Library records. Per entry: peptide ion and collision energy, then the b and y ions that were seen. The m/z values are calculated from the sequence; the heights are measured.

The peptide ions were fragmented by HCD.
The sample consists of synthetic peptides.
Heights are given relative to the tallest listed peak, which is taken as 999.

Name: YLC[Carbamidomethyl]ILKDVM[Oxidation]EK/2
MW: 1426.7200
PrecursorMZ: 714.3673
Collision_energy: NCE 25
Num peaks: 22
147.113 110 y1
276.155 100 y2
277.155 210 b2
423.191 70 y3
437.185 420 b3
522.259 310 y4
550.269 200 b4
576.294 999 y9 2+
576.793 430 b9 2+
632.836 250 y10 2+
637.286 250 y5
641.315 10 b10 2+
663.353 140 b5
765.381 340 y6
791.448 30 b6
878.465 390 y7
906.475 200 b7
991.549 220 y8
1005.544 70 b8
1151.580 240 y9
1152.579 180 b9
1281.622 70 b10

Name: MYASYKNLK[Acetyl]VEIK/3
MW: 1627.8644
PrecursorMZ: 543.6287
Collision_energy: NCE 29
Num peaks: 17
147.113 120 y1
260.197 190 y2
295.111 190 b2
366.148 60 b3
389.239 60 y3
488.308 70 y4
507.321 110 y8 2+
588.853 110 y9 2+
632.369 290 y10 2+
658.413 100 y5
667.888 999 y11 2+
749.419 519 y12 2+
771.497 70 y6
885.540 210 y7
1013.635 70 y8
1176.699 20 y9
1263.731 10 y10

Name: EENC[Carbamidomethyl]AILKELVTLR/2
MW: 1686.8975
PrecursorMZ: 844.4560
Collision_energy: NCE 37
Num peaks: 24
175.119 240 y1
259.092 140 b2
288.203 60 y2
373.135 90 b3
389.251 160 y3
429.774 30 y7 2+
486.316 10 y8 2+
488.319 140 y4
533.166 60 b4
578.377 40 y10 2+
601.403 320 y5
604.203 90 b5
658.392 40 y11 2+
715.413 60 y12 2+
717.287 50 b6
730.446 470 y6
779.935 30 y13 2+
858.541 669 y7
971.625 999 y8
1084.709 509 y9
1087.509 20 b9
1155.746 340 y10
1315.777 110 y11
1429.820 40 y12

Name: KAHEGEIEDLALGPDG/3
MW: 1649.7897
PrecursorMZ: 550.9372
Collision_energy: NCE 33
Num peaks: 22
191.066 110 y2
200.139 20 b2
288.119 999 y3
326.656 30 b6 2+
337.198 40 b3
345.140 569 y4
383.198 160 b7 2+
447.719 100 b8 2+
458.225 100 y5
466.241 40 b4
505.233 939 b9 2+
523.262 20 b5
561.775 669 b10 2+
597.293 709 b11 2+
652.305 110 b6
653.836 70 b12 2+
682.346 110 b13 2+
765.389 70 b7
894.432 40 b8
1009.458 180 b9
1122.543 40 b10
1193.580 90 b11

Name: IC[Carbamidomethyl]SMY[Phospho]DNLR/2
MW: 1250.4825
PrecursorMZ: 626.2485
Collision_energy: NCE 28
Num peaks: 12
175.119 50 y1
274.122 230 b2
361.154 40 b3
402.246 60 y3
446.175 40 y6 2+
489.691 40 y7 2+
517.273 40 y4
569.706 350 y8 2+
760.303 180 y5
891.343 220 y6
978.375 999 y7
1138.406 100 y8

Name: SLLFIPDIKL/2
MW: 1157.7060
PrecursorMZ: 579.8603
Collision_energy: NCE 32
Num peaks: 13
201.123 709 b2
260.197 270 y2
293.184 20 y5 2+
314.207 380 b3
349.726 10 y6 2+
373.281 250 y3
461.276 110 b4
488.308 40 y4
574.360 10 b5
585.361 999 y5
698.445 280 y6
845.513 260 y7
958.597 200 y8

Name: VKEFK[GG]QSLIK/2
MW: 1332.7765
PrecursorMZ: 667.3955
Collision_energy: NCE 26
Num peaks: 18
147.113 290 y1
228.171 350 b2
260.197 170 y2
357.213 160 b3
373.281 60 y3
460.313 130 y4
504.282 50 b4
537.801 170 b8 2+
588.372 160 y5
594.343 100 b9 2+
617.861 619 y9 2+
746.420 110 b5
830.509 150 y6
874.478 70 b6
977.578 340 y7
1074.594 240 b8
1106.620 999 y8
1187.678 400 b9

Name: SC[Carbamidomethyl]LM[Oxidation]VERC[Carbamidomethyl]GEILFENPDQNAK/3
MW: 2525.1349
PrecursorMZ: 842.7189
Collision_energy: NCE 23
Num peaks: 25
147.113 62 y1
248.070 125 b2
332.193 62 y3
361.154 125 b3
531.746 125 y9 2+
575.278 125 y5
588.288 125 y10 2+
619.752 999 b10 2+
672.331 687 y6
676.294 812 b11 2+
732.836 375 b12 2+
786.374 562 y7
806.370 187 b13 2+
870.891 125 b14 2+
892.402 125 b7
915.417 500 y8
1009.984 62 y17 2+
1062.485 624 y9
1083.501 125 y18 2+
1140.043 125 y19 2+
1175.569 312 y10
1238.496 250 b10
1288.653 62 y11
1351.580 250 b11
1464.664 187 b12

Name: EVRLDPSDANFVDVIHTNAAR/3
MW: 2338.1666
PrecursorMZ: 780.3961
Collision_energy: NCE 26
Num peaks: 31
175.119 182 y1
335.175 363 y6 2+
391.717 91 y7 2+
431.236 182 y4
441.251 272 y8 2+
456.725 91 b8 2+
492.243 91 b9 2+
498.765 272 y9 2+
532.284 545 y5
548.299 272 y10 2+
549.265 272 b10 2+
613.330 545 b5
621.833 182 y11 2+
622.799 726 b11 2+
669.343 999 y6
672.333 182 b12 2+
714.373 182 y13 2+
729.847 454 b13 2+
782.427 726 y7
863.929 363 y16 2+
881.495 182 y8
904.452 91 b16 2+
912.442 363 b8
983.479 272 b9
996.522 908 y9
1047.516 91 b19 2+
1095.591 454 y10
1097.522 726 b10
1244.591 182 b11
1458.686 272 b13
1670.838 91 b15

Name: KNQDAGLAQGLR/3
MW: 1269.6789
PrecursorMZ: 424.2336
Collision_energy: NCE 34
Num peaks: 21
175.119 470 y1
237.145 40 y4 2+
243.145 60 b2
243.619 60 b4 2+
272.664 30 y5 2+
279.138 40 b5 2+
288.203 80 y2
307.648 20 b6 2+
329.206 20 y6 2+
345.224 789 y3
371.204 90 b3
473.283 859 y4
486.231 270 b4
492.249 10 b10 2+
544.320 999 y5
557.268 40 b5
614.289 529 b6
657.404 70 y6
714.426 90 y7
727.373 200 b7
798.410 20 b8

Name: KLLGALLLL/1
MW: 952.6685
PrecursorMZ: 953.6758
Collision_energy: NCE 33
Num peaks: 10
242.186 90 b2
245.186 40 y2
355.270 150 b3
358.270 10 y3
412.292 70 b4
483.329 509 b5
596.413 919 b6
709.497 999 b7
712.497 20 y7
822.581 509 b8

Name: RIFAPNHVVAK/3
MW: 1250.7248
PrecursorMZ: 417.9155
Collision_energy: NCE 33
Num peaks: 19
147.113 270 y1
218.150 240 y2
270.192 110 b2
277.176 100 y5 2+
293.179 10 b5 2+
317.218 160 y3
382.724 50 y7 2+
416.287 180 y4
417.261 300 b3
418.730 739 b7 2+
468.264 190 b8 2+
488.298 649 b4
517.798 60 b9 2+
553.346 80 y5
585.351 40 b5
667.389 50 y6
699.394 999 b6
764.441 40 y7
836.453 110 b7